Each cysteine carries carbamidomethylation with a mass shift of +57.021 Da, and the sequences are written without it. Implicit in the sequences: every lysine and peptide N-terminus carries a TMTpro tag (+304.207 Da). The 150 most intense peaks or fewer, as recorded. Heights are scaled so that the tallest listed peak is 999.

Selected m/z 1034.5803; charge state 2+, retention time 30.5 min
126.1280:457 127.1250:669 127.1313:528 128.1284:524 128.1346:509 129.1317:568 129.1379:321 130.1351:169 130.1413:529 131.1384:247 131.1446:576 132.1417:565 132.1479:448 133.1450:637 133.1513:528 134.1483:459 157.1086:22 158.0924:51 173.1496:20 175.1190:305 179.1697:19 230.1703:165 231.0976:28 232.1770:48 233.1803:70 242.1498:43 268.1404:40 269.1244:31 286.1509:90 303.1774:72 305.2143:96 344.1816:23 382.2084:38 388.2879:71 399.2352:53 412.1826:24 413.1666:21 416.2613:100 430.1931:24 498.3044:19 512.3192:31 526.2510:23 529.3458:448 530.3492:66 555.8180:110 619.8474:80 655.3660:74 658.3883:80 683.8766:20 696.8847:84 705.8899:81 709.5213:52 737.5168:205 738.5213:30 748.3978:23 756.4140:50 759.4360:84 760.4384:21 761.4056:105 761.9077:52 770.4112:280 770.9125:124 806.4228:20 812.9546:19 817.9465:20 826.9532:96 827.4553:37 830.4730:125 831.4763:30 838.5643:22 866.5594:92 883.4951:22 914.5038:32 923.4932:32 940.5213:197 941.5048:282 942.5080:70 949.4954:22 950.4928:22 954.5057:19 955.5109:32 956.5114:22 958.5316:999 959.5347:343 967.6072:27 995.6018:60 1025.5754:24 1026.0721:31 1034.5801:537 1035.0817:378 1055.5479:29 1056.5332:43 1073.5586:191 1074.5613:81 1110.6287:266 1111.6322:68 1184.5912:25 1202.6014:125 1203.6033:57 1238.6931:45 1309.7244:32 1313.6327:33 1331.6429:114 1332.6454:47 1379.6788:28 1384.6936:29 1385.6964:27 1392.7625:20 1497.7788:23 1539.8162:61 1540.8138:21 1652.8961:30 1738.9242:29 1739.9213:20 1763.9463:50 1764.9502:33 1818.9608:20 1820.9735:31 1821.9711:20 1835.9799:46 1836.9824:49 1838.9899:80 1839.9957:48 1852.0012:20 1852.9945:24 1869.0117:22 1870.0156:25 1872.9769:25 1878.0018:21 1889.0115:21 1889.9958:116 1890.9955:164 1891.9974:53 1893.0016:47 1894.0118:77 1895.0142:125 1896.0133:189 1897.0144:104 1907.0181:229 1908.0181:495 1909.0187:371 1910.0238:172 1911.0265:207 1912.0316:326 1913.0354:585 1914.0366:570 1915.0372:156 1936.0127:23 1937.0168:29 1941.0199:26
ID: KEEDQATEILQR
Confidence: almost certain, 99%
Modifications: only the fixed ones
Molecular formula: C76[13C]14H152N20[15N]4O30
Backbone bonds with an ion: 11 of 11
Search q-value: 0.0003
Observed mass: 2067.146 Da
Residues the ladder does not order: none
Identified fragments: [(126.1280, "reporter"), (127.1250, "reporter"), (127.1313, "reporter"), (128.1284, "reporter"), (128.1346, "reporter"), (129.1317, "reporter"), (129.1379, "reporter"), (130.1351, "reporter"), (130.1413, "reporter"), (131.1384, "reporter"), (131.1446, "reporter"), (132.1417, "reporter"), (132.1479, "reporter"), (133.1450, "reporter"), (133.1513, "reporter"), (134.1483, "reporter"), (157.1086, "y1-H2O"), (158.0924, "y1-NH3"), (175.1190, "y1"), (231.0976, "internal TE"), (242.1498, "internal LQ"), (286.1509, "y2-NH3"), (303.1774, "y2"), (305.2143, "intact tag"), (344.1816, "internal TEI"), (399.2352, "y3-NH3"), (416.2613, "y3"), (430.1931, "internal QATE"), (512.3192, "y4-NH3"), (529.3458, "y4"), (530.3492, "y4 13C"), (655.3660, "b6++"), (658.3883, "y5"), (696.8847, "b7-H2O++"), (705.8899, "b7++"), (709.5213, "a1"), (737.5168, "b1"), (738.5213, "b1 13C"), (759.4360, "y6"), (760.4384, "y6 13C"), (761.4056, "b8-H2O++"), (761.9077, "b8-H2O++ 13C"), (770.4112, "b8++"), (770.9125, "b8++ 13C"), (817.9465, "b9-H2O++"), (826.9532, "b9++"), (827.4553, "b9++ 13C"), (830.4730, "y7"), (831.4763, "y7 13C"), (838.5643, "a2"), (866.5594, "b2"), (883.4951, "b10++"), (940.5213, "y8-H2O"), (941.5048, "y8-NH3"), (942.5080, "y8-NH3 13C"), (958.5316, "y8"), (959.5347, "y8 13C"), (967.6072, "a3"), (995.6018, "b3"), (1025.5754, "p-H2O++"), (1026.0721, "p-H2O++ 13C"), (1034.5801, "p++"), (1035.0817, "p++ 13C"), (1055.5479, "y9-H2O"), (1056.5332, "y9-NH3"), (1073.5586, "y9"), (1074.5613, "y9 13C"), (1110.6287, "b4"), (1111.6322, "b4 13C"), (1184.5912, "y10-H2O"), (1202.6014, "y10"), (1203.6033, "y10 13C"), (1238.6931, "b5"), (1309.7244, "b6"), (1313.6327, "y11-H2O"), (1331.6429, "y11"), (1332.6454, "y11 13C"), (1392.7625, "b7-H2O"), (1539.8162, "b8"), (1540.8138, "b8 13C"), (1652.8961, "b9")]

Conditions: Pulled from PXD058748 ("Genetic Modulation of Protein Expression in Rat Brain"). The sample comes from Rattus norvegicus. Digestion was done with trypsin. The instrument was Orbitrap Fusion, and the fragmentation method was HCD.